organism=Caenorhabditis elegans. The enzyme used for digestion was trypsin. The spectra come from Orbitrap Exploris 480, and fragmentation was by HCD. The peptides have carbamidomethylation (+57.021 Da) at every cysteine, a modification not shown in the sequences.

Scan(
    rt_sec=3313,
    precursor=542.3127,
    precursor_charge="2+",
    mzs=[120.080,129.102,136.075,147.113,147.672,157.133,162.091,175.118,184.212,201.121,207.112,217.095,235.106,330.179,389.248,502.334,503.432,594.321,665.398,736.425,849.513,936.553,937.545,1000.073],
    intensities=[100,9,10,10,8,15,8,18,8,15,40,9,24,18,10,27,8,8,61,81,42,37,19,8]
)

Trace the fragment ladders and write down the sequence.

Neutral precursor mass: 1082.611 Da, from m/z 542.3127 at charge 2+.

Reading from the C-terminal end, the y series starts at water plus a proton (19.018):
y1 175.118: +156.100 = R
y3 389.248: +214.130 = a gap (could be L/I + T, in either order)
y4 502.334: +113.086 = L/I
y5 665.398: +163.064 = Y
y6 736.425: +71.027 = A
y7 849.513: +113.088 = L/I
y8 936.553: +87.040 = S
Beyond the last y ion, up to the whole peptide (MH+): 147.07 = F

Together the steps give FSLAYL(214.130 Da)R, with each open stretch written as its mass. I and L are not distinguished.

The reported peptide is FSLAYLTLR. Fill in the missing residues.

Gap 214.130 -> TL (214.132)
Total: 1082.612 Da calculated, 1082.611 Da from the precursor.

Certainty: 99%
Ions assigned: 120.080: immonium F, 136.075: immonium Y, 175.118: y1, 201.121: SL internal, 207.112: a2, 217.095: b2-18, 235.106: b2, 330.179: b3-18, 389.248: y3, 502.334: y4, 665.398: y5, 736.425: y6, 849.513: y7, 936.553: y8